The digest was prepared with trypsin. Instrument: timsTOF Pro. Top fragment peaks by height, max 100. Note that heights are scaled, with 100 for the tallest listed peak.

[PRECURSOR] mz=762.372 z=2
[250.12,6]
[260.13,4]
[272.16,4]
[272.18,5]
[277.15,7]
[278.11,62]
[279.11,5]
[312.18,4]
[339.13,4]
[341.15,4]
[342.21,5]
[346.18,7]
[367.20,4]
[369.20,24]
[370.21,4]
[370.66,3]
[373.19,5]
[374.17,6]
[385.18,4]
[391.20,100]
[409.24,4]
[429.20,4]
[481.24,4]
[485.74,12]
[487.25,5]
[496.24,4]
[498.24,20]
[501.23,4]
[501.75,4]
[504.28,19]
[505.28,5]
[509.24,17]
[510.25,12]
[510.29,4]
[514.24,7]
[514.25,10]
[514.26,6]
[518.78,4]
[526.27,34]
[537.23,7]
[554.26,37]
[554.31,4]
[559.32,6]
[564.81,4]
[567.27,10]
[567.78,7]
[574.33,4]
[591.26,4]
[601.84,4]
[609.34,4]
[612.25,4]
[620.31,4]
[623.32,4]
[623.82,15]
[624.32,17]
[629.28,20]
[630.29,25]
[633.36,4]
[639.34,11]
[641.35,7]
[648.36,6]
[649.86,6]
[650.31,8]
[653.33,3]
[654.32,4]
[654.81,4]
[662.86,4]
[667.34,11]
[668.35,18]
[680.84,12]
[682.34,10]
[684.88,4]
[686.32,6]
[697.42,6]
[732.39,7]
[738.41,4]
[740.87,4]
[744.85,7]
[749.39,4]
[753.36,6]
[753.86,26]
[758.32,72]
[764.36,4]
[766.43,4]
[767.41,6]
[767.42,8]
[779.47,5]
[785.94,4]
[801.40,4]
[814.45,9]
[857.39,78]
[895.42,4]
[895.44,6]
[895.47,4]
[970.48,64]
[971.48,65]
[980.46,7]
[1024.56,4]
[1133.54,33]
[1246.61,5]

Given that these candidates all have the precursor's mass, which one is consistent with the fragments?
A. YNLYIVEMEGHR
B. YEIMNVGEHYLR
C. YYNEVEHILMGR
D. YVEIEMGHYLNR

Result: A, YNLYIVEMEGHR. How many b and y ions match? 19 for A, 2 for B, 1 for C and 3 for D.

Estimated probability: 99%
Marked peaks:
| m/z | ion |
|---|---|
| 250.12 | a2 |
| 277.15 | LY internal |
| 278.11 | b2 |
| 312.18 | y2 |
| 369.20 | y3 |
| 370.66 | y6-H2O++ |
| 373.19 | b3-H2O |
| 374.17 | b3-NH3 |
| 391.20 | b3 |
| 429.20 | y7++ |
| 485.74 | y8++ |
| 498.24 | y4 |
| 504.28 | NLYI internal |
| 526.27 | a4 |
| 537.23 | b4-NH3 |
| 554.26 | b4 |
| 567.27 | y9++ |
| 612.25 | y5-NH3 |
| 623.82 | y10++ |
| 624.32 | y10++ isotope |
| 629.28 | y5 |
| 650.31 | b5-NH3 |
| 667.34 | b5 |
| 680.84 | y11++ |
| 749.39 | b6-NH3 |
| 753.36 | prec-H2O++ |
| 753.86 | prec-NH3++ |
| 758.32 | y6 |
| 857.39 | y7 |
| 895.47 | b7 |
| 970.48 | y8 |
| 971.48 | y8 isotope |
| 1133.54 | y9 |
| 1246.61 | y10 |